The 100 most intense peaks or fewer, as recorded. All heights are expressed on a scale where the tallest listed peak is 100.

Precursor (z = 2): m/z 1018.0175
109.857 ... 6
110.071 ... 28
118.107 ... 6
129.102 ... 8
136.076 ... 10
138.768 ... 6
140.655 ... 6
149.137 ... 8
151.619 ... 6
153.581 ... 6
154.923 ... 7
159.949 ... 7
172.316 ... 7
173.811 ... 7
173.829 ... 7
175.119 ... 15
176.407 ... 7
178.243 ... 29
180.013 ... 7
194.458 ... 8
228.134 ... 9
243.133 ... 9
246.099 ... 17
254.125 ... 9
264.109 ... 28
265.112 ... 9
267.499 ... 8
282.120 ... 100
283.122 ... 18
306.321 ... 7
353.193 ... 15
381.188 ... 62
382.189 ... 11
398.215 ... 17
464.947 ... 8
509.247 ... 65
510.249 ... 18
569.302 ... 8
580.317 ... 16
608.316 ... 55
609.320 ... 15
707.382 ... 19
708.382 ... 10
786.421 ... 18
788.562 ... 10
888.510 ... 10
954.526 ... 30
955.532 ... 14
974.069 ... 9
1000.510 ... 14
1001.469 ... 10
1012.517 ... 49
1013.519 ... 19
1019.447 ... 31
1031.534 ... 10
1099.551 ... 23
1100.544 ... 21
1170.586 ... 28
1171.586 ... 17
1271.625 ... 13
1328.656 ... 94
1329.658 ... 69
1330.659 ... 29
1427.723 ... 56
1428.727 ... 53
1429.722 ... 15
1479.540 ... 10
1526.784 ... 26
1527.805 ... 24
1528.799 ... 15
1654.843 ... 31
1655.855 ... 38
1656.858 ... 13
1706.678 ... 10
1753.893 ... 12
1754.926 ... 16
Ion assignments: 282.120 b3 | 1328.656 y14 | 1329.658 y14 13C | 509.247 b5 | 381.188 b4 | 1427.723 y15 | 608.316 b6 | 1428.727 y15 13C | 1012.517 y10 | 1655.855 y17 13C | 1654.843 y17 | 1330.659 y14 13C2 | 1170.586 y12 | 110.071 immonium H | 264.109 b3-H2O | 1526.784 y16 | 1099.551 y11 | 1013.519 y10 13C | 707.382 b7 | 786.421 y8 | 283.122 b3 13C | 510.249 b5 13C | 1171.586 y12 13C | 580.317 a6 | 353.193 a4 | 1429.722 y15 13C2 | 609.320 b6 13C | 175.119 y1 | 1656.858 y17 13C2 | 1271.625 y13 | 382.189 b4 13C | 708.382 b7 13C | 265.112 b3-H2O 13C | 254.125 a3 | 228.134 int. VQ
Assignment: GSHVQVVGTASPEGGAALNQR
Match confidence: 99%
Molecular formula: C84H139N29O30; Calculated mass: 2034.0243 Da; Intensity explained: 70%; Precursor neutral mass: 2034.020 Da

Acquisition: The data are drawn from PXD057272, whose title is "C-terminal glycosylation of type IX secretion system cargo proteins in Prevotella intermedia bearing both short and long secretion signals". Sample organism: Prevotella intermedia ATCC 25611 = DSM 20706. Experimental condition: strain: ATCC 25611; medium: brain-heart infusion and tryptic soy broth with hemin, vitamin K and cysteine; time: 24 h growth. Proteins were proteolysed with trypsin. The instrument used was Orbitrap Fusion Lumos.